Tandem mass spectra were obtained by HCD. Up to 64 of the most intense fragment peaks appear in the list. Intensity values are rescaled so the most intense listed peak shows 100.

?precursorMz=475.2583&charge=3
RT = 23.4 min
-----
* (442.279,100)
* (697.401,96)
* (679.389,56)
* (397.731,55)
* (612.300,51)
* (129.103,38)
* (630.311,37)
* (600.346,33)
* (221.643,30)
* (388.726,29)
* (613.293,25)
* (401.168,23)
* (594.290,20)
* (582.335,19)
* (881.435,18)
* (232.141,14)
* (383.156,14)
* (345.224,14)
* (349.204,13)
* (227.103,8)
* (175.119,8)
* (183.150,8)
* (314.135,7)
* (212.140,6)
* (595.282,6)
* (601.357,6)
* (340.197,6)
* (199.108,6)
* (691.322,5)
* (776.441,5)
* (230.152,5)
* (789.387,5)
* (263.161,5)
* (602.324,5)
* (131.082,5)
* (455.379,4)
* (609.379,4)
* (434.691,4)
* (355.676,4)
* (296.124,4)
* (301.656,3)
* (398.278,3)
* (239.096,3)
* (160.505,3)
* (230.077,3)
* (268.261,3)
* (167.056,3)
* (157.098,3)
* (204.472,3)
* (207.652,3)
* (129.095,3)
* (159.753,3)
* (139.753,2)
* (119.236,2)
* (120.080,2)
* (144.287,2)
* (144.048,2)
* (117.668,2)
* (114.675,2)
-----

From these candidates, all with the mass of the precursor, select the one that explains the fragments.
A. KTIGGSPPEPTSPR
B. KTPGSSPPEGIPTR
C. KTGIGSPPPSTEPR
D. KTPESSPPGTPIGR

D fits best.

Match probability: 0.99
Annotated peaks:
175.12  y_1
232.14  y_2
345.22  y_3
442.28  y_4
221.64  y_4++
600.35  y_6
697.40  y_7
349.20  y_7++
397.73  y_8++
230.15  b_2
630.31  b_6
881.44  b_9
263.16  y_5-H2O++
582.34  y_6-H2O
679.39  y_7-H2O
340.20  y_7-H2O++
776.44  y_8-H2O
388.73  y_8-H2O++
212.14  b_2-H2O
612.30  b_6-H2O
355.68  b_7-NH3++
199.11  int(TP)
227.10  int(PE)
296.12  int(PES-H2O)
314.14  int(PES)
401.17  int(PESS)